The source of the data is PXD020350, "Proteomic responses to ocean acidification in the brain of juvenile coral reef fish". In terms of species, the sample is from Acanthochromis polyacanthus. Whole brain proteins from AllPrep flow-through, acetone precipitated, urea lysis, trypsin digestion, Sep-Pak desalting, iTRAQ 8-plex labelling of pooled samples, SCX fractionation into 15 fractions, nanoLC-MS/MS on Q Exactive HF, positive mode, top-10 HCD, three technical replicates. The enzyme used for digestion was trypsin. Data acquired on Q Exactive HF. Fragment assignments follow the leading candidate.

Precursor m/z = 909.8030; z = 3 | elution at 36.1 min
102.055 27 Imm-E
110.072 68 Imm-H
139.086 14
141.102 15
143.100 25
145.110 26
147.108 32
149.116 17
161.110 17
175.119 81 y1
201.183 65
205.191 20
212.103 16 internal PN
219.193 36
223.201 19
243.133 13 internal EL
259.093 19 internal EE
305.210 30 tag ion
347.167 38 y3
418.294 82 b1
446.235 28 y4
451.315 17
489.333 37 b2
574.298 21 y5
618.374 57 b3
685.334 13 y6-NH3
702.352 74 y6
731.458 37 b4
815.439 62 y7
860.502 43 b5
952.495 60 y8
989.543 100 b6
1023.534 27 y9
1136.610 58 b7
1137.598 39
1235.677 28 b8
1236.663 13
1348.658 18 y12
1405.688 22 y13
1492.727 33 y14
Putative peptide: (itraq8)-LAELEEFVSGPNNAHIQQVGDR - confident
Formula: C111[13C]7H187N34[15N]O39
Calculated mass: 2726.3931 Da
Mass error: -2.2 ppm